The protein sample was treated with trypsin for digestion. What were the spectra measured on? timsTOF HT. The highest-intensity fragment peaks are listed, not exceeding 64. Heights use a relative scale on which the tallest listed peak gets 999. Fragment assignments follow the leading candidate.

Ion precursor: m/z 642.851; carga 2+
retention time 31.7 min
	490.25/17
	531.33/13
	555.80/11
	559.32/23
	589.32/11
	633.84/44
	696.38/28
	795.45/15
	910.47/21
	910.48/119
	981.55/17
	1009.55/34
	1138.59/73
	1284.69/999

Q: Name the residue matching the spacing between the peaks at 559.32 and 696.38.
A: The distance between the peaks is 137.06, which fits the residue mass of histidine (H), 137.06.

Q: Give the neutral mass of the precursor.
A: Evaluating 2 × (m/z − 1.00728) gives 1283.687 Da.

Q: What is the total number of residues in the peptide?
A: It contains 11 residues.

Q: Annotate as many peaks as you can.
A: 1284.69 precursor | 910.48 b8 | 1138.59 b10 | 633.84 precursor-H2O++ | 1009.55 b9 | 696.38 b6 | 559.32 b5 | 981.55 a9 | 490.25 y4 | 795.45 b7 | 531.33 a5 | 589.32 y5

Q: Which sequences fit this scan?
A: RTSTIHVDVEK
Confidence in the match: 0.99
Lower-ranked matches: none

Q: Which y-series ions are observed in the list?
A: y4 and y5.

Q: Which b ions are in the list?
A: b5, b6, b7, b8, b9 and b10.

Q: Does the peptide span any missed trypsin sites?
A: The enzyme failed to cut after R1, giving a count of 1.